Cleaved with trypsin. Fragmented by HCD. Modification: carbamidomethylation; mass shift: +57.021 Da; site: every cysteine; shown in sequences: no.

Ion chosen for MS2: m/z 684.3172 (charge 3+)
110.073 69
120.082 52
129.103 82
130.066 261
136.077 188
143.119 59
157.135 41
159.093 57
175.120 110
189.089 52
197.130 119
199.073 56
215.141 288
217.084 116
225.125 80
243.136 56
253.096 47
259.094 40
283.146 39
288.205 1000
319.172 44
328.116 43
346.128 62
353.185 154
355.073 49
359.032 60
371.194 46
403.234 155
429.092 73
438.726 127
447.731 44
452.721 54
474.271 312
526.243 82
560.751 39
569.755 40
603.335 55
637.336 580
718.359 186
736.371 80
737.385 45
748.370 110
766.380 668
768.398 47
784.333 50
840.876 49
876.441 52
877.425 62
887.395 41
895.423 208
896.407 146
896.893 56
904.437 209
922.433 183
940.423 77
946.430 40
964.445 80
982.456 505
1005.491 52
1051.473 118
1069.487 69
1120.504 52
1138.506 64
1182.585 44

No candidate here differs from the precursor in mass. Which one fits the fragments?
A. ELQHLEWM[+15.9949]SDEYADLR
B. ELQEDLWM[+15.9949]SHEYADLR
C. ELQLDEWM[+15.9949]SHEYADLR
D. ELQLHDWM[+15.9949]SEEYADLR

ELQLHDWM[+15.9949]SEEYADLR, listed as D. Matches (b and y ions) = 10 for A, 10 for B, 11 for C and 15 for D.

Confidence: 0.99
Ions assigned: 288.21 y2, 766.38 y6, 637.34 y5, 982.46 y8, 474.27 y4, 215.14 a2, 904.44 b7-H2O, 895.42 y7, 136.08 immonium Y, 718.36 b6-H2O, 403.23 y3, 353.19 b3-H2O, 1051.47 b8-H2O, 217.08 internal SE, 175.12 y1, 748.37 y6-H2O, 526.24 b8-H2O 2+, 225.13 b2-H2O, 964.45 y8-H2O, 736.37 b6, 1069.49 b8, 110.07 immonium H, 1138.51 b9-H2O, 346.13 internal SEE, 159.09 immonium W, 243.14 b2, 199.07 internal SE-H2O, 603.34 b5-H2O, 452.72 b7-H2O 2+, 1005.49 b8-CH4SO, 189.09 internal SE-CO, 784.33 y12 2+, 840.88 y13 2+, 253.10 internal HD, 371.19 b3, 319.17 y5 2+, 328.12 internal SEE-H2O, 259.09 internal EE, 569.76 b9-H2O 2+